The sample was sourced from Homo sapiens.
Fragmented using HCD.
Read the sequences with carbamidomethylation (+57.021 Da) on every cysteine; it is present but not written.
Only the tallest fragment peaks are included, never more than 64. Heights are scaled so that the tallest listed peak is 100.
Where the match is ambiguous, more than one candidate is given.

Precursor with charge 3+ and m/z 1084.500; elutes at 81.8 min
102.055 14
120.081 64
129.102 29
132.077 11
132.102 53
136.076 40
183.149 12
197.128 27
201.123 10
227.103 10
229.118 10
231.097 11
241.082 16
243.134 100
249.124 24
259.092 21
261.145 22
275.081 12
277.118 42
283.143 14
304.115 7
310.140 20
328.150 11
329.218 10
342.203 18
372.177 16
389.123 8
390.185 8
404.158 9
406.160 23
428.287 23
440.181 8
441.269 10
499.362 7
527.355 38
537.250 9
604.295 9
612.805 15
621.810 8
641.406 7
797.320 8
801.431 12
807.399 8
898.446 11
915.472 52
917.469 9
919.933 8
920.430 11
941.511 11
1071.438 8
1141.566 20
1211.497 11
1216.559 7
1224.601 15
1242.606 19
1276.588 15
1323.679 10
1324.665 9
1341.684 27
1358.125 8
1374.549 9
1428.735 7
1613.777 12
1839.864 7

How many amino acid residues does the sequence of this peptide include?
The peptide has 27 residues.

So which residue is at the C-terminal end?
That is leucine or isoleucine (L/I).

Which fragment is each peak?
243.134  y2-H2O
120.081  imm F
132.102  y1
915.472  b8
277.118  int(FE)
136.076  imm Y
527.355  b5
1341.684  b12
249.124  int(FE-CO)
428.287  b4
406.160  int(FEE)
261.145  y2
259.092  int(EE)
1141.566  b10
310.140  int(PET-H2O)
1242.606  b11
241.082  int(EE-H2O)
372.177  y3-H2O
612.805  b11-H2O 2+
1224.601  b11-H2O
1276.588  b22 2+
102.055  imm E
801.431  b7
275.081  int(NC)
231.097  int(ET)
898.446  b8-NH3
328.150  int(PET)
941.511  y7
1323.679  b12-H2O
201.123  int(TV)
227.103  int(PE)
329.218  b3
1324.665  b12-NH3
537.250  y4
404.158  int(CDK)
440.181  int(YFE)
621.810  b11 2+
389.123  int(NCN)
1358.125  b23 2+
390.185  y3
641.406  b6
1428.735  b13
499.362  a5
1216.559  y9
304.115  int(STD)

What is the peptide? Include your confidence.
* KTVVVNCNPETVSTDFDECDKLYFEEL	almost certain

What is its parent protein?
Carbamoyl-phosphate synthase [ammonia], mitochondrial (CPS1, P31327), residues 1009 to 1035.

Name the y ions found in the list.
y1, y2, y3, y4, y7 and y9.

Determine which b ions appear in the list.
b3, b4, b5, b6, b7, b8, b10, b11, b12, b13, b22 and b23.